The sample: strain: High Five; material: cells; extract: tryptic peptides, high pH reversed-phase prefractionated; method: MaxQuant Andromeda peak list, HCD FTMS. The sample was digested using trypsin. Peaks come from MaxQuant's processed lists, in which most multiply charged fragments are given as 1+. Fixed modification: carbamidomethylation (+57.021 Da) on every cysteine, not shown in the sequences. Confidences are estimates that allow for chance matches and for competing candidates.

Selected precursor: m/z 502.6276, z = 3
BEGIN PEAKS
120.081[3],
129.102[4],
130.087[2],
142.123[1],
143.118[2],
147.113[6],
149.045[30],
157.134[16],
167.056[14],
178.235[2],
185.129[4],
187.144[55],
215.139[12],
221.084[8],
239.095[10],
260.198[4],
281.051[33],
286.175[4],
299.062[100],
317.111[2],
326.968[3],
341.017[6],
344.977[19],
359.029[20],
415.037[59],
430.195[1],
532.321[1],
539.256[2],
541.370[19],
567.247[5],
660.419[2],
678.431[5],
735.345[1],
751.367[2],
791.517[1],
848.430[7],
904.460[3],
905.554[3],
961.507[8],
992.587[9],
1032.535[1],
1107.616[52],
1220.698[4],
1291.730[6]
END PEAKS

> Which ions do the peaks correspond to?
ion	m/z
y1	147.113
y2	260.198
y3^2+	187.144
y5	541.370
y6	678.431
y7	791.517
y8	905.554
y9	992.587
y10	1107.616
y11	1220.698
y12	1291.730
b2	215.139
b3	286.175
y1-18	129.102
y1-17	130.087
int(N[Deamidated]SN)	317.111
int(IN[Deamidated]SN)	430.195

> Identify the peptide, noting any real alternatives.
TIAIN[Deamidated]SNLHPAIIK (confident, 99%)

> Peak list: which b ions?
b2 and b3.

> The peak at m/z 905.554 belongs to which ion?
The ion y8 accounts for m/z 905.554: the last 8 residues (NLHPAIIK), charge 1+.

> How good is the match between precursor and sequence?
The m/z calculates to 502.6277, so the error is -0.2 ppm.